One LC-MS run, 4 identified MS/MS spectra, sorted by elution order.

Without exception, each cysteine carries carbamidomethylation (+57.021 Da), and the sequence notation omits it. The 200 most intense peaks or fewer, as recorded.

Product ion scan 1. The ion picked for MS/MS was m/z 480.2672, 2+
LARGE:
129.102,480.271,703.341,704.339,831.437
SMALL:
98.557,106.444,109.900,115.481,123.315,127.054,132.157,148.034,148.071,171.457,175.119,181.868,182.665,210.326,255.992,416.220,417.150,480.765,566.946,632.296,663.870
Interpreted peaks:
175.119,y1
416.220,y7²⁺
480.271,parent²⁺
632.296,y5
703.341,y6
704.339,y6+i
831.437,y7
Match: KKANEVDR (0.99)
PTMs: none
Bond coverage: 4 of 7
Neutral mass: 958.520 Da
Stretches of unproven order: N4-D7

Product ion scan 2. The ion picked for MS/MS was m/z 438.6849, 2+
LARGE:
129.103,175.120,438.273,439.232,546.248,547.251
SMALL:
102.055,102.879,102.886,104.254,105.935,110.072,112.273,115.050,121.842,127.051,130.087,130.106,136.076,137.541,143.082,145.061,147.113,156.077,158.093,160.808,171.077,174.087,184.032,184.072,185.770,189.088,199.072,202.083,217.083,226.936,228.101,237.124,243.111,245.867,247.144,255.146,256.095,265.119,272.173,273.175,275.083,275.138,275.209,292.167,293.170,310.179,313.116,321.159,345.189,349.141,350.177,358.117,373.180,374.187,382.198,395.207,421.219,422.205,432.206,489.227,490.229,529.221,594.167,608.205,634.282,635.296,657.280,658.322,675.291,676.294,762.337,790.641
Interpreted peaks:
102.055,Imm-E
115.050,b2
127.051,GS-H2O internal
145.061,GS internal
158.093,y1-NH3
174.087,a3
175.120,y1
184.072,b3-H2O
189.088,SE-CO internal
199.072,SE-H2O internal
202.083,b3
217.083,SE internal
255.146,y2-NH3
272.173,y2
273.175,y2+i
275.083,GGC internal
313.116,b4-H2O
432.206,y3
489.227,y4
490.229,y4+i
529.221,y5-NH3
546.248,y5
547.251,y5+i
657.280,y6-H2O
675.291,y6
676.294,y6+i
Match: GGSEGGCPR (0.99)
PTMs: only the fixed ones
Bond coverage: 7 of 8
Neutral mass: 875.355 Da
Stretches of unproven order: none

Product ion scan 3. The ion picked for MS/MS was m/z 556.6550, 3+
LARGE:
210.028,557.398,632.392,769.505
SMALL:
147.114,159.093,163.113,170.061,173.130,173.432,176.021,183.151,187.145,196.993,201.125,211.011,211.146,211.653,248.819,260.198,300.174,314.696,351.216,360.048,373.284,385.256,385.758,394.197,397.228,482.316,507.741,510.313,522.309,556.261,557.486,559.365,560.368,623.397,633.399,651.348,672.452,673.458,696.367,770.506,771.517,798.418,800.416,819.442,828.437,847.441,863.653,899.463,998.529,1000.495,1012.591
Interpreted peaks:
147.114,y1
159.093,Imm-W
187.145,y3²⁺
260.198,y2
373.284,y3
385.256,y6²⁺
385.758,y6²⁺+i
397.228,PLW internal
510.313,PLWL internal
559.365,y4
560.368,y4+i
623.397,PLWLL internal
672.452,y5
673.458,y5+i
769.505,y6
770.506,y6+i
828.437,b7
899.463,b8
1012.591,y9
Match: WKELVDGAPLWLLK (0.99)
PTMs: none
Bond coverage: 8 of 13
Neutral mass: 1666.943 Da
Stretches of unproven order: W1-V5, D6-G7

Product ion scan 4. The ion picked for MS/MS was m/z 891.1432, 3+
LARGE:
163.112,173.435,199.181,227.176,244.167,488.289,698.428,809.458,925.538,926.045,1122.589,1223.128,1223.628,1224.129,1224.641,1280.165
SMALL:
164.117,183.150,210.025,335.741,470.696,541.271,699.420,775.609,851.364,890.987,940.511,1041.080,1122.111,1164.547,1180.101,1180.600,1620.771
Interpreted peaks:
199.181,a2
227.176,b2
244.167,y2
488.289,y4
698.428,y6
809.458,y7-NH3
925.538,y16²⁺
926.045,y16²⁺+i
1122.111,y19²⁺
1164.547,b9
1223.128,y21²⁺
1223.628,y21²⁺+i
1224.129,y21²⁺+2i
1224.641,y21²⁺+3i
Match: LLSDYDDWRPSLASLLQPIPFPK (0.90)
PTMs: none
Bond coverage: 7 of 22
Neutral mass: 2670.408 Da
Stretches of unproven order: S3-D4, Y5-D7, W8-R9, P10-Q17, P18-I19, P20-F21, P22-K23

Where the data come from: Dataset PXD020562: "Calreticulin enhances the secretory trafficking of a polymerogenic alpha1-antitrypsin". Taxon: Homo sapiens. Sample details: strain: Huh7.5; material: hepatoma cells; treatment: transfected with eYFP-ATZ; extract: GFP-Trap pull-down of eYFP-ATZ. Enzyme: trypsin. Fragmented by HCD.